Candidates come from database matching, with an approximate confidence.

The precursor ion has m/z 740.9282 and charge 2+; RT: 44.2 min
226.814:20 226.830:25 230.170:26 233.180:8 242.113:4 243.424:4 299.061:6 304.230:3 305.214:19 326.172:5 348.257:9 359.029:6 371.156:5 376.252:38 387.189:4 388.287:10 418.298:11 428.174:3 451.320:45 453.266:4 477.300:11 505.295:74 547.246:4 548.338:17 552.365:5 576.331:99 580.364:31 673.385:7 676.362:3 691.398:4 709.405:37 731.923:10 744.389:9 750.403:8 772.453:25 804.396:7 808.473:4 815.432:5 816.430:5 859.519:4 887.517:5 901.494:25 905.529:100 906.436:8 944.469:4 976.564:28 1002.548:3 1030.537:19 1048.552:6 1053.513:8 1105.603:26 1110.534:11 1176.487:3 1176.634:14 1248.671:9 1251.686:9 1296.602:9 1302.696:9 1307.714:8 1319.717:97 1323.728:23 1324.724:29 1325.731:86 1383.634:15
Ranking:
1. [TMTpro]-AEAPVEEK[TMTpro]	99%
Modified residues: a TMTpro tag on the N-terminus and a TMTpro tag on K8
Elemental formula: C53[13C]14H111N11[15N]4O21
Monoisotopic mass: 1479.8430 Da
Mass error: -0.8 ppm
Cleavages seen: 7 of 7
Measured neutral mass: 1479.842 Da
Cleavage: one end was not made by the enzyme
Residues whose order the peaks leave open: none
Peak annotations:
y5 905.529
b3 576.331
b2 505.295
y1 451.320
b1 376.252
y3 709.405
y2 580.364
y6 976.564
y7 1105.603
b6 901.494
b5 772.453
b7 1030.537
whole tag 305.214
a3 548.338
a2 477.300
prec-H2O 2+ 731.923
a1 348.257
b4 673.385
int. PVE 326.172
y5-H2O 887.517
y4 808.473
y5 2+ 453.266
y3-H2O 691.398
a7 1002.548

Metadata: Proteins were digested with trypsin. Instrument | Orbitrap Fusion Lumos.